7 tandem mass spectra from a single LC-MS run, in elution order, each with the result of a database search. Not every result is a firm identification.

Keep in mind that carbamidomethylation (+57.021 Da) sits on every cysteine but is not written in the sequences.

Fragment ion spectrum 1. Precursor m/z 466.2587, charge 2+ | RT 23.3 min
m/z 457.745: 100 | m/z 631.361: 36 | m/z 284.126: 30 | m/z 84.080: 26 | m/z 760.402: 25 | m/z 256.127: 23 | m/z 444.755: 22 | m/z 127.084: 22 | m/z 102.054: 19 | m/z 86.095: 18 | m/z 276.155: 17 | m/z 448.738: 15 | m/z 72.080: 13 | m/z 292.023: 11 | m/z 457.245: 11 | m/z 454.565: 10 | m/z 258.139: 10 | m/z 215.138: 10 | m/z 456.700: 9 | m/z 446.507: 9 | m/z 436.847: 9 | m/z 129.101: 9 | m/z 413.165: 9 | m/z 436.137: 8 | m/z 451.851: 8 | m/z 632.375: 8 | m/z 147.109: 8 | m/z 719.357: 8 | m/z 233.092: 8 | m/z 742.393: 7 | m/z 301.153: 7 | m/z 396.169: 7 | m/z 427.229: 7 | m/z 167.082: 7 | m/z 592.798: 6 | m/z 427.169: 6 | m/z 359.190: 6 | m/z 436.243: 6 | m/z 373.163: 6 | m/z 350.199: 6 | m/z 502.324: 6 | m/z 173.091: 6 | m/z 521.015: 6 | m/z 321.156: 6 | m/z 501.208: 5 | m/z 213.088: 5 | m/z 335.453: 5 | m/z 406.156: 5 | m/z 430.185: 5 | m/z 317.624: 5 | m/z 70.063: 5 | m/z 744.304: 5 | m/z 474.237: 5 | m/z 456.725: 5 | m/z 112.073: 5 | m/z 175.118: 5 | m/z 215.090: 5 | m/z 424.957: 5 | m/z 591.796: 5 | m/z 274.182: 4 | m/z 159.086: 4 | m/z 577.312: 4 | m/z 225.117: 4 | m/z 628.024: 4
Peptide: K[Carbamyl]EELLEK (0.75); or [Carbamyl]-KEELLEK (0.15)
Precursor neutral mass: 930.503 Da
Fragment matches, taking the likeliest candidate:
m/z 457.745: 100 [precursor-NH3++] | m/z 631.361: 36 [y5] | m/z 284.126: 30 [b2-NH3] | m/z 84.080: 26 [immonium K-NH3] | m/z 760.402: 25 [y6] | m/z 256.127: 23 [?] | m/z 444.755: 22 [?] | m/z 127.084: 22 [?] | m/z 102.054: 19 [immonium E] | m/z 86.095: 18 [immonium L/I] | m/z 276.155: 17 [y2] | m/z 448.738: 15 [?] | m/z 72.080: 13 [?] | m/z 292.023: 11 [?] | m/z 457.245: 11 [precursor-H2O++] | m/z 454.565: 10 [?] | m/z 258.139: 10 [y2-H2O] | m/z 215.138: 10 [?] | m/z 456.700: 9 [?] | m/z 446.507: 9 [?] | m/z 436.847: 9 [?] | m/z 129.101: 9 [y1-H2O] | m/z 413.165: 9 [b3-NH3] | m/z 436.137: 8 [?] | m/z 451.851: 8 [?] | m/z 632.375: 8 [?] | m/z 147.109: 8 [?] | m/z 719.357: 8 [?] | m/z 233.092: 8 [?] | m/z 742.393: 7 [y6-H2O] | m/z 301.153: 7 [b2] | m/z 396.169: 7 [?] | m/z 427.229: 7 [?] | m/z 167.082: 7 [?] | m/z 592.798: 6 [?] | m/z 427.169: 6 [?] | m/z 359.190: 6 [?] | m/z 436.243: 6 [?] | m/z 373.163: 6 [?] | m/z 350.199: 6 [?] | m/z 502.324: 6 [y4] | m/z 173.091: 6 [?] | m/z 521.015: 6 [?] | m/z 321.156: 6 [?] | m/z 501.208: 5 [?] | m/z 213.088: 5 [?] | m/z 335.453: 5 [?] | m/z 406.156: 5 [?] | m/z 430.185: 5 [b3] | m/z 317.624: 5 [?] | m/z 70.063: 5 [?] | m/z 744.304: 5 [?] | m/z 474.237: 5 [?] | m/z 456.725: 5 [?] | m/z 112.073: 5 [?] | m/z 175.118: 5 [?] | m/z 215.090: 5 [?] | m/z 424.957: 5 [?] | m/z 591.796: 5 [?] | m/z 274.182: 4 [?] | m/z 159.086: 4 [?] | m/z 577.312: 4 [?] | m/z 225.117: 4 [?] | m/z 628.024: 4 [?]

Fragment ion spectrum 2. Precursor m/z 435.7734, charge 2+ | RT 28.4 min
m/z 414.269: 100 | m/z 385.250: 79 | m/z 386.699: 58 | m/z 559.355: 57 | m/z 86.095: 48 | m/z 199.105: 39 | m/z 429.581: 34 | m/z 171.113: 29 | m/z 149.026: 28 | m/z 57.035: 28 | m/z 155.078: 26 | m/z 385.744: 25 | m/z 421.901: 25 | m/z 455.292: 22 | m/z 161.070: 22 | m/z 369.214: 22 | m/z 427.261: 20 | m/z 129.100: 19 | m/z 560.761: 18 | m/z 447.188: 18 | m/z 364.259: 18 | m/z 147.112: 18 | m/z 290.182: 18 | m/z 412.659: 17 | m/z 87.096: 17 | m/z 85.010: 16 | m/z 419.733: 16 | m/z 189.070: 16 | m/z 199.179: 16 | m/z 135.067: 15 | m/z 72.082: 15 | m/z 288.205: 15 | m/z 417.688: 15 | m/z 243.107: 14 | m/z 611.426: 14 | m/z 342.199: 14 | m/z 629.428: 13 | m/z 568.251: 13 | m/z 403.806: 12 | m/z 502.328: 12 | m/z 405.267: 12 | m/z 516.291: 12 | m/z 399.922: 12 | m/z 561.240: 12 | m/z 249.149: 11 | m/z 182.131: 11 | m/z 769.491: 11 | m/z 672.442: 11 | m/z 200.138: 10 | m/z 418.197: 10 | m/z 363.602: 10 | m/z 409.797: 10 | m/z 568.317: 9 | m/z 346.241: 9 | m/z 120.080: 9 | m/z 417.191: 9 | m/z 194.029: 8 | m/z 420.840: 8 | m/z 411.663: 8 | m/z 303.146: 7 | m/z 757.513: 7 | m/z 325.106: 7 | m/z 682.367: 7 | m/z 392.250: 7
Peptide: TPLGIK[Carbamyl]AK (0.85); or anything else (0.15)
Chemical formula: C39H71N11O11; Share of listed intensity explained: 28%; Precursor neutral mass: 869.532 Da; Order taken from the database: I5-A7
Fragment matches:
m/z 414.269: 100 [?] | m/z 385.250: 79 [y7++] | m/z 386.699: 58 [?] | m/z 559.355: 57 [y5] | m/z 86.095: 48 [immonium L/I] | m/z 199.105: 39 [b2] | m/z 429.581: 34 [?] | m/z 171.113: 29 [a2] | m/z 149.026: 28 [?] | m/z 57.035: 28 [?] | m/z 155.078: 26 [?] | m/z 385.744: 25 [?] | m/z 421.901: 25 [?] | m/z 455.292: 22 [?] | m/z 161.070: 22 [?] | m/z 369.214: 22 [b4] | m/z 427.261: 20 [precursor-NH3++] | m/z 129.100: 19 [?] | m/z 560.761: 18 [?] | m/z 447.188: 18 [?] | m/z 364.259: 18 [?] | m/z 147.112: 18 [y1] | m/z 290.182: 18 [?] | m/z 412.659: 17 [?] | m/z 87.096: 17 [?] | m/z 85.010: 16 [?] | m/z 419.733: 16 [?] | m/z 189.070: 16 [?] | m/z 199.179: 16 [?] | m/z 135.067: 15 [?] | m/z 72.082: 15 [?] | m/z 288.205: 15 [?] | m/z 417.688: 15 [?] | m/z 243.107: 14 [?] | m/z 611.426: 14 [?] | m/z 342.199: 14 [?] | m/z 629.428: 13 [?] | m/z 568.251: 13 [?] | m/z 403.806: 12 [?] | m/z 502.328: 12 [y4] | m/z 405.267: 12 [?] | m/z 516.291: 12 [?] | m/z 399.922: 12 [?] | m/z 561.240: 12 [?] | m/z 249.149: 11 [?] | m/z 182.131: 11 [?] | m/z 769.491: 11 [y7] | m/z 672.442: 11 [y6] | m/z 200.138: 10 [y2-H2O] | m/z 418.197: 10 [?] | m/z 363.602: 10 [?] | m/z 409.797: 10 [?] | m/z 568.317: 9 [?] | m/z 346.241: 9 [?] | m/z 120.080: 9 [?] | m/z 417.191: 9 [?] | m/z 194.029: 8 [?] | m/z 420.840: 8 [?] | m/z 411.663: 8 [?] | m/z 303.146: 7 [?] | m/z 757.513: 7 [?] | m/z 325.106: 7 [?] | m/z 682.367: 7 [?] | m/z 392.250: 7 [?]

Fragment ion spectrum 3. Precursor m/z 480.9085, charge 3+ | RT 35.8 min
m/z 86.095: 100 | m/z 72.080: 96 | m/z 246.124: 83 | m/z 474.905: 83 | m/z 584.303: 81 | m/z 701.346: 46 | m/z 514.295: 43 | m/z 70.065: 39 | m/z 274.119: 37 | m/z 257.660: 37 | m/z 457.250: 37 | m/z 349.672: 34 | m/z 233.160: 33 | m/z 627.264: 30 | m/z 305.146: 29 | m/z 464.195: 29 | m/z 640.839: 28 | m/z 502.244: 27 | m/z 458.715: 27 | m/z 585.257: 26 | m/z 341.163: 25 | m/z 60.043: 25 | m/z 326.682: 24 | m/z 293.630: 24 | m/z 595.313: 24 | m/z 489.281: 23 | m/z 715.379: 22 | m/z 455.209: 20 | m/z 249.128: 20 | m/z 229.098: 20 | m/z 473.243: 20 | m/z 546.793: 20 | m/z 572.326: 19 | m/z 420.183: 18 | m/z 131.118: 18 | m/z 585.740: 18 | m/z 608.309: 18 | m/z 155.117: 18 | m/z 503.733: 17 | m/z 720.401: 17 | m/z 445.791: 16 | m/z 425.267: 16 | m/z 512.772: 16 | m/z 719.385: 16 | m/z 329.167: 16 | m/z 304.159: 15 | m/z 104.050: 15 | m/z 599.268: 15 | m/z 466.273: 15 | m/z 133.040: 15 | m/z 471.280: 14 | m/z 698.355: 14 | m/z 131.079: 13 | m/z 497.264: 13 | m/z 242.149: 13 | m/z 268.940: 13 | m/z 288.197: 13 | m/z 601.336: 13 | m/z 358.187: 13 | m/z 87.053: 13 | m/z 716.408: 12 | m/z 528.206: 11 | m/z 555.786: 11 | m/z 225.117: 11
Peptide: no reliable match
Precursor neutral mass: 1439.704 Da

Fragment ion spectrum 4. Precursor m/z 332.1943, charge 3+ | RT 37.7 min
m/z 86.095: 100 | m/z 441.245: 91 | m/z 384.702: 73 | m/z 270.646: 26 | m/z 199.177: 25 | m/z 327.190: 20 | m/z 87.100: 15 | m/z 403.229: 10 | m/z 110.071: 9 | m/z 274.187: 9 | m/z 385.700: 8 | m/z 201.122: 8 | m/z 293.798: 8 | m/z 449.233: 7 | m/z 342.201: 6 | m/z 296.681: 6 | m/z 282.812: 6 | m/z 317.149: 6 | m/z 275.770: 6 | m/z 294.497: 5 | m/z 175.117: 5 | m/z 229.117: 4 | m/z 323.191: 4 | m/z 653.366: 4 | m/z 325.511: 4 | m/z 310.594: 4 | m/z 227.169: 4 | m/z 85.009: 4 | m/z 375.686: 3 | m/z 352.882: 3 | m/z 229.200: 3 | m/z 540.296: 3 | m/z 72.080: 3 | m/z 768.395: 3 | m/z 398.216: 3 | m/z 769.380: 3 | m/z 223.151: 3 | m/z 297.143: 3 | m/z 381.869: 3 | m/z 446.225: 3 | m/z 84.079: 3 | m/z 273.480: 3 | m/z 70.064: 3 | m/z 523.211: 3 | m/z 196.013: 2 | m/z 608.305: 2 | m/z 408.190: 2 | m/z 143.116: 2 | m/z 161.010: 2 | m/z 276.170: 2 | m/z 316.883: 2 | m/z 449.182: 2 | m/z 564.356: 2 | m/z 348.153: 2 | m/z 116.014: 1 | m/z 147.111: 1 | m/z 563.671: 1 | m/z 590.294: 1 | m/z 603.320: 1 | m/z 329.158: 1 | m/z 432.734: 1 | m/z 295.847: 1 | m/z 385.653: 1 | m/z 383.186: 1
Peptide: LIDLHEVR (0.99)
Chemical formula: C44H75N13O13; Share of listed intensity explained: 77%; Precursor neutral mass: 993.561 Da; Order taken from the database: none
Fragment matches:
m/z 86.095: 100 [immonium L/I] | m/z 441.245: 91 [y7++] | m/z 384.702: 73 [y6++] | m/z 270.646: 26 [y4++] | m/z 199.177: 25 [a2] | m/z 327.190: 20 [y5++] | m/z 87.100: 15 [immonium L/I 13C] | m/z 403.229: 10 [y3] | m/z 110.071: 9 [immonium H] | m/z 274.187: 9 [y2] | m/z 385.700: 8 [?] | m/z 201.122: 8 [int. ID-CO] | m/z 293.798: 8 [?] | m/z 449.233: 7 [?] | m/z 342.201: 6 [b3] | m/z 296.681: 6 [b5++] | m/z 282.812: 6 [?] | m/z 317.149: 6 [?] | m/z 275.770: 6 [?] | m/z 294.497: 5 [y7+++] | m/z 175.117: 5 [y1] | m/z 229.117: 4 [int. ID] | m/z 323.191: 4 [?] | m/z 653.366: 4 [y5] | m/z 325.511: 4 [?] | m/z 310.594: 4 [?] | m/z 227.169: 4 [?] | m/z 85.009: 4 [?] | m/z 375.686: 3 [?] | m/z 352.882: 3 [?] | m/z 229.200: 3 [?] | m/z 540.296: 3 [y4] | m/z 72.080: 3 [immonium V] | m/z 768.395: 3 [y6] | m/z 398.216: 3 [?] | m/z 769.380: 3 [?] | m/z 223.151: 3 [?] | m/z 297.143: 3 [?] | m/z 381.869: 3 [?] | m/z 446.225: 3 [?] | m/z 84.079: 3 [?] | m/z 273.480: 3 [?] | m/z 70.064: 3 [?] | m/z 523.211: 3 [?] | m/z 196.013: 2 [?] | m/z 608.305: 2 [?] | m/z 408.190: 2 [?] | m/z 143.116: 2 [?] | m/z 161.010: 2 [?] | m/z 276.170: 2 [?] | m/z 316.883: 2 [?] | m/z 449.182: 2 [?] | m/z 564.356: 2 [?] | m/z 348.153: 2 [?] | m/z 116.014: 1 [?] | m/z 147.111: 1 [?] | m/z 563.671: 1 [?] | m/z 590.294: 1 [?] | m/z 603.320: 1 [?] | m/z 329.158: 1 [?] | m/z 432.734: 1 [y7-NH3++] | m/z 295.847: 1 [?] | m/z 385.653: 1 [?] | m/z 383.186: 1 [?]

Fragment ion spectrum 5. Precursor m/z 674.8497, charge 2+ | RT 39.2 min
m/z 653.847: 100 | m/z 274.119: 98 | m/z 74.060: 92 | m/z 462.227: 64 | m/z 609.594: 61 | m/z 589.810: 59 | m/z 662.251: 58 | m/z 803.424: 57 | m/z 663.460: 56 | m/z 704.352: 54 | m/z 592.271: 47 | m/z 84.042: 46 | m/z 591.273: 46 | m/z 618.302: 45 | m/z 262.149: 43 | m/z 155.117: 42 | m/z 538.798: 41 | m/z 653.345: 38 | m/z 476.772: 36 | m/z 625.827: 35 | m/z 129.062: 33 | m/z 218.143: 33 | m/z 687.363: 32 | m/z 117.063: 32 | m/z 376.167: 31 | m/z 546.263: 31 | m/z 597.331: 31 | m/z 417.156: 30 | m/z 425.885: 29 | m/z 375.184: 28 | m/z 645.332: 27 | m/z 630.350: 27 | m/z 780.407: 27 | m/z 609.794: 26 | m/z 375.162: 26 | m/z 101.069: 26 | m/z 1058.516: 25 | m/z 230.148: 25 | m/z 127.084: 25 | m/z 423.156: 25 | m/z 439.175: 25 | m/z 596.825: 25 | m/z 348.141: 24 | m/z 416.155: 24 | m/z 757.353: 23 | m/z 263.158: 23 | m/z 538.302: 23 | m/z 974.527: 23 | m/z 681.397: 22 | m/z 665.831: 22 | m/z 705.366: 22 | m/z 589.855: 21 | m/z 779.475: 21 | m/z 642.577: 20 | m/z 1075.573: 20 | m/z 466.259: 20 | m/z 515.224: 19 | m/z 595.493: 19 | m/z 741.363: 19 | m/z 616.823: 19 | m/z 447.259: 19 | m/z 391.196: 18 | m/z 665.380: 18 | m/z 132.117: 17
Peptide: LCTK[Carbamyl]VLEAESR (0.90)
Chemical formula: C55H97N17O20S; Share of listed intensity explained: 35%; Precursor neutral mass: 1347.685 Da; Order taken from the database: S10-R11
Fragment matches:
m/z 653.847: 100 [?] | m/z 274.119: 98 [b2] | m/z 74.060: 92 [immonium T] | m/z 462.227: 64 [y4] | m/z 609.594: 61 [?] | m/z 589.810: 59 [?] | m/z 662.251: 58 [?] | m/z 803.424: 57 [y7] | m/z 663.460: 56 [?] | m/z 704.352: 54 [y6] | m/z 592.271: 47 [?] | m/z 84.042: 46 [immonium E-H2O] | m/z 591.273: 46 [y5] | m/z 618.302: 45 [y10++] | m/z 262.149: 43 [y2] | m/z 155.117: 42 [?] | m/z 538.798: 41 [?] | m/z 653.345: 38 [?] | m/z 476.772: 36 [?] | m/z 625.827: 35 [?] | m/z 129.062: 33 [?] | m/z 218.143: 33 [?] | m/z 687.363: 32 [?] | m/z 117.063: 32 [?] | m/z 376.167: 31 [?] | m/z 546.263: 31 [b4] | m/z 597.331: 31 [?] | m/z 417.156: 30 [int. EAES] | m/z 425.885: 29 [?] | m/z 375.184: 28 [?] | m/z 645.332: 27 [b5] | m/z 630.350: 27 [?] | m/z 780.407: 27 [?] | m/z 609.794: 26 [y10-NH3++] | m/z 375.162: 26 [b3] | m/z 101.069: 26 [?] | m/z 1058.516: 25 [?] | m/z 230.148: 25 [?] | m/z 127.084: 25 [?] | m/z 423.156: 25 [?] | m/z 439.175: 25 [?] | m/z 596.825: 25 [?] | m/z 348.141: 24 [?] | m/z 416.155: 24 [?] | m/z 757.353: 23 [?] | m/z 263.158: 23 [?] | m/z 538.302: 23 [?] | m/z 974.527: 23 [y8] | m/z 681.397: 22 [?] | m/z 665.831: 22 [precursor-H2O++] | m/z 705.366: 22 [?] | m/z 589.855: 21 [?] | m/z 779.475: 21 [?] | m/z 642.577: 20 [?] | m/z 1075.573: 20 [y9] | m/z 466.259: 20 [?] | m/z 515.224: 19 [?] | m/z 595.493: 19 [?] | m/z 741.363: 19 [?] | m/z 616.823: 19 [?] | m/z 447.259: 19 [?] | m/z 391.196: 18 [y3] | m/z 665.380: 18 [?] | m/z 132.117: 17 [?]

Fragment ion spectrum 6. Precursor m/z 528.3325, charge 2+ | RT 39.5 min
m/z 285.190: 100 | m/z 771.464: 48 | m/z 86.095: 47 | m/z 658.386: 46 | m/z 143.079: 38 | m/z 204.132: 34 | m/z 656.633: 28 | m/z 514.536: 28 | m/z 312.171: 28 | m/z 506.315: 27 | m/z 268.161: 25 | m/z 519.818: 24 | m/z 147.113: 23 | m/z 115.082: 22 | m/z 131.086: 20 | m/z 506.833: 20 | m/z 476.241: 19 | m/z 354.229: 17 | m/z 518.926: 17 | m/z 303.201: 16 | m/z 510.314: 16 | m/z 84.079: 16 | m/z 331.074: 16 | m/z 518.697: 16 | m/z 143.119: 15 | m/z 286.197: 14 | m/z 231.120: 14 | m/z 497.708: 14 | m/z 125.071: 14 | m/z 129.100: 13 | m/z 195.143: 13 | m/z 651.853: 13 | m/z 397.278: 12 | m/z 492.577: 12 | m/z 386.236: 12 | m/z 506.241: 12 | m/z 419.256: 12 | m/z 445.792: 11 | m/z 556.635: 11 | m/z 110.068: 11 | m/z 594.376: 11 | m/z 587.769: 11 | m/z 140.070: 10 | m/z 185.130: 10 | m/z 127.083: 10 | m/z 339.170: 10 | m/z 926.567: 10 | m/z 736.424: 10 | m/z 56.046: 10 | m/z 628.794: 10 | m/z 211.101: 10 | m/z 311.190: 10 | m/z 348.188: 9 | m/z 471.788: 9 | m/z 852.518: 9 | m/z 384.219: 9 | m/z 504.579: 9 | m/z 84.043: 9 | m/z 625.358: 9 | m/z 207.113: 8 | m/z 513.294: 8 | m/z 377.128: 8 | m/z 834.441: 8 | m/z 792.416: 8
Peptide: LK[Carbamyl]IAQGVVGK (0.90)
Chemical formula: C47H86N14O13; Share of listed intensity explained: 39%; Precursor neutral mass: 1054.650 Da; Order taken from the database: A4-V7
Fragment matches:
m/z 285.190: 100 [b2] | m/z 771.464: 48 [y8] | m/z 86.095: 47 [immonium L/I] | m/z 658.386: 46 [y7] | m/z 143.079: 38 [?] | m/z 204.132: 34 [y2] | m/z 656.633: 28 [?] | m/z 514.536: 28 [?] | m/z 312.171: 28 [?] | m/z 506.315: 27 [?] | m/z 268.161: 25 [b2-NH3] | m/z 519.818: 24 [precursor-NH3++] | m/z 147.113: 23 [y1] | m/z 115.082: 22 [?] | m/z 131.086: 20 [?] | m/z 506.833: 20 [?] | m/z 476.241: 19 [?] | m/z 354.229: 17 [?] | m/z 518.926: 17 [?] | m/z 303.201: 16 [y3] | m/z 510.314: 16 [?] | m/z 84.079: 16 [?] | m/z 331.074: 16 [?] | m/z 518.697: 16 [?] | m/z 143.119: 15 [?] | m/z 286.197: 14 [?] | m/z 231.120: 14 [?] | m/z 497.708: 14 [?] | m/z 125.071: 14 [?] | m/z 129.100: 13 [y1-H2O] | m/z 195.143: 13 [?] | m/z 651.853: 13 [?] | m/z 397.278: 12 [?] | m/z 492.577: 12 [?] | m/z 386.236: 12 [y8++] | m/z 506.241: 12 [?] | m/z 419.256: 12 [?] | m/z 445.792: 11 [?] | m/z 556.635: 11 [?] | m/z 110.068: 11 [?] | m/z 594.376: 11 [?] | m/z 587.769: 11 [?] | m/z 140.070: 10 [?] | m/z 185.130: 10 [?] | m/z 127.083: 10 [?] | m/z 339.170: 10 [?] | m/z 926.567: 10 [?] | m/z 736.424: 10 [b7-NH3] | m/z 56.046: 10 [?] | m/z 628.794: 10 [?] | m/z 211.101: 10 [?] | m/z 311.190: 10 [?] | m/z 348.188: 9 [?] | m/z 471.788: 9 [y9++] | m/z 852.518: 9 [b8] | m/z 384.219: 9 [int. QGVV] | m/z 504.579: 9 [?] | m/z 84.043: 9 [immonium Q-NH3] | m/z 625.358: 9 [?] | m/z 207.113: 8 [?] | m/z 513.294: 8 [?] | m/z 377.128: 8 [?] | m/z 834.441: 8 [?] | m/z 792.416: 8 [?]

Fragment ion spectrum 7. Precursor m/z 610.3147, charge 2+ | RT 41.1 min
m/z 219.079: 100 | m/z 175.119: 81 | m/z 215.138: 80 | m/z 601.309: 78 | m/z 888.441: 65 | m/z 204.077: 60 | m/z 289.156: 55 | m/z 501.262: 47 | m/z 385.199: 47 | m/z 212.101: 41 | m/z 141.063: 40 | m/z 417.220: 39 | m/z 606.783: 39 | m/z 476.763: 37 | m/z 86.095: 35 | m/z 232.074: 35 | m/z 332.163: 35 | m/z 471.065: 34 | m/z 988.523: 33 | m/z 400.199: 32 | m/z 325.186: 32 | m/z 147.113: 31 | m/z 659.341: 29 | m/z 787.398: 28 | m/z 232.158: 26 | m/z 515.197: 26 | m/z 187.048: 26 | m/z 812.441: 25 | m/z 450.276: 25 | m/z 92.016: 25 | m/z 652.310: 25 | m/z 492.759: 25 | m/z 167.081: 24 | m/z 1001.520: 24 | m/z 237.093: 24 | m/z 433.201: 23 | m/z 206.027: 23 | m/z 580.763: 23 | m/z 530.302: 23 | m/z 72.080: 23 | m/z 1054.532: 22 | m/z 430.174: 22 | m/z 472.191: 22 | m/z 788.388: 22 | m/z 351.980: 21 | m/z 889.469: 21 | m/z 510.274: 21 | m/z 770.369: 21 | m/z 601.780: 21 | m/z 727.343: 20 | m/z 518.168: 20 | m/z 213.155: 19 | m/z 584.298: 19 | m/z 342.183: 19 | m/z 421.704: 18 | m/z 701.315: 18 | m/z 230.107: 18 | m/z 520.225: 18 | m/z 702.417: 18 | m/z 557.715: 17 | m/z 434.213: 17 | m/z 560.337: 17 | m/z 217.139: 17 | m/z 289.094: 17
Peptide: unidentified
Precursor neutral mass: 1218.615 Da

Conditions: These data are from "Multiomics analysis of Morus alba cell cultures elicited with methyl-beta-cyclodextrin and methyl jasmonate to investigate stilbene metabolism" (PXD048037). The sample under study is from Morus alba. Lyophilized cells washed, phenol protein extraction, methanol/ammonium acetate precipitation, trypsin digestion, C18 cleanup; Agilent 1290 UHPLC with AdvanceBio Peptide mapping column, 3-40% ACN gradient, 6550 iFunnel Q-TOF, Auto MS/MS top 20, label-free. Sample details: material: suspension culture cells; extract: total protein, phenol extraction, tryptic digest. Cleavage enzyme: trypsin. Which instrument and fragmentation? 6550 iFunnel Q-TOF LC/MS and CID.